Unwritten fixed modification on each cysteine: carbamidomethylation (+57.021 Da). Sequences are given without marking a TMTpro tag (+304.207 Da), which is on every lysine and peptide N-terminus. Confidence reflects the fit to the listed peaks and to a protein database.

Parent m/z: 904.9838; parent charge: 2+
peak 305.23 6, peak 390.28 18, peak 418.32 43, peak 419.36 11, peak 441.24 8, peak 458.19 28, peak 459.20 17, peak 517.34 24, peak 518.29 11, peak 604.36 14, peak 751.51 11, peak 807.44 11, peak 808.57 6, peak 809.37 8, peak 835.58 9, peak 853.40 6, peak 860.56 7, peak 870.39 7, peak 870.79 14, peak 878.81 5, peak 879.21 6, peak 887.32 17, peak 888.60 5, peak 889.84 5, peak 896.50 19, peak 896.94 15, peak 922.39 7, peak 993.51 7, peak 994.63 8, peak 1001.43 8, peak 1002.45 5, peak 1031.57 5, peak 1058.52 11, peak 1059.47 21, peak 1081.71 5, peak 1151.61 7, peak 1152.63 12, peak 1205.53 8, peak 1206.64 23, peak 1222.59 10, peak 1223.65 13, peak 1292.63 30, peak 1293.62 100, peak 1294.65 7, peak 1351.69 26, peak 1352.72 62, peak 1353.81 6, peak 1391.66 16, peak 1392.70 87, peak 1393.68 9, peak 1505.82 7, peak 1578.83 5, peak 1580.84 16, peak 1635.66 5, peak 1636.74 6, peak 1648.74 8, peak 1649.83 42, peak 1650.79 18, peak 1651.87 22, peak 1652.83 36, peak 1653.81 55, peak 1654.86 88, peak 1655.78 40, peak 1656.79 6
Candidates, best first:
1. LVSFGNASAAEPWR (0.99)
Chemical formula: C76[13C]7H126N20[15N]2O23 | Calculated mass: 1807.9542 Da | Precursor mass error: -0.6 ppm | Cleavages seen: 10 of 13 | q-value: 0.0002 | Protein match: Quinone oxidoreductase (KY5_4594c, A0A291QDC8)
Peak identities: 418.32 (b1) | 1292.63 (y12) | 458.19 (y3) | 1351.69 (b11) | 517.34 (b2) | 390.28 (a1) | 887.32 (y8) | 1391.66 (y13) | 896.94 (precursor-NH3²⁺) | 604.36 (b3) | 751.51 (b4) | 518.29 (b2+i) | 1058.52 (y10) | 419.36 (b1+i) | 1222.59 (b10) | 1205.53 (y11) | 441.24 (y3-NH3) | 1001.43 (y9) | 922.39 (b6) | 993.51 (b7) | 1151.61 (b9) | 870.39 (y8-NH3) | 1002.45 (y9+i)

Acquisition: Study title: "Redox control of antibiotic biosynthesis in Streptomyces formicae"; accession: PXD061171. The sample was sourced from Streptomyces formicae. Sample conditions: material: whole-cell biomass; medium: SFM agar; time: 5 days growth. The digestion used trypsin. For these measurements the instrument was Orbitrap Eclipse and fragmentation was done by CID. MS2 resolution: low (0.5 m/z tolerance).